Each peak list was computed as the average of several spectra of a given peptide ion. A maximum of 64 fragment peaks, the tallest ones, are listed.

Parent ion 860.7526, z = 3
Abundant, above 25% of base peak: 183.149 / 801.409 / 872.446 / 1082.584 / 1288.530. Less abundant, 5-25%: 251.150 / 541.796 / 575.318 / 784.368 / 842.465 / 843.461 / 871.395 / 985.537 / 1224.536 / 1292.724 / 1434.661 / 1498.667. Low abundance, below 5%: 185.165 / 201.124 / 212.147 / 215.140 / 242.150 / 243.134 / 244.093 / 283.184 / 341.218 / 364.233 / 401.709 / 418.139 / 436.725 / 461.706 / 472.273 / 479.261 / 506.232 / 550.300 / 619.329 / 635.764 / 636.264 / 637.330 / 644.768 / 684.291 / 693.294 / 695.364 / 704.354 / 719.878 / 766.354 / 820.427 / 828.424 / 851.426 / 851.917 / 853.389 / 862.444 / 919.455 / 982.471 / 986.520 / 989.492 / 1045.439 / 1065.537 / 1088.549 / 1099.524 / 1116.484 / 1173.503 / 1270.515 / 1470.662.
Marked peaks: 575.318 [y5], 704.354 [y6], 801.409 [y7], 872.446 [y8], 436.725 [y8 2+], 985.537 [y9], 1082.584 [y10], 541.796 [y10 2+], 1292.724 [y12], 251.150 [b2], 364.233 [b3], 479.261 [b4], 550.300 [b5], 637.330 [b6], 784.368 [b7], 871.395 [b8], 1045.439 [b9], 1116.484 [b10], 1173.503 [b11], 1288.530 [b12], 644.768 [b12 2+], 693.294 [b13 2+], 1498.667 [b14], 695.364 [y13-H2O 2+], 619.329 [b6-H2O], 766.354 [b7-H2O], 853.389 [b8-H2O], 1224.536 [b12-CH4SO], 1270.515 [b12-H2O], 635.764 [b12-H2O 2+], 684.291 [b13-H2O 2+], 1434.661 [b14-CH4SO], 1470.662 [a14], 201.124 [int. TV], 244.093 [int. AGD], 418.139 [int. C[Propionamide]AGD], 636.264 [b12-H2O 2+ M+1]
Peptide: IHLDASM[Oxidation]SC[Propionamide]AGDPIPLAPETVAER
Certainty: very strong
Modified residues: oxidation on M7 and propionamide on C9 | Molecular formula: C109H178N30O38S2 | Share of listed intensity explained: 75% | Organism: Escherichia coli | Order taken from the database: I1-H2, T20-R24

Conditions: In terms of species, the sample is from Escherichia coli. Dissociation method: HCD.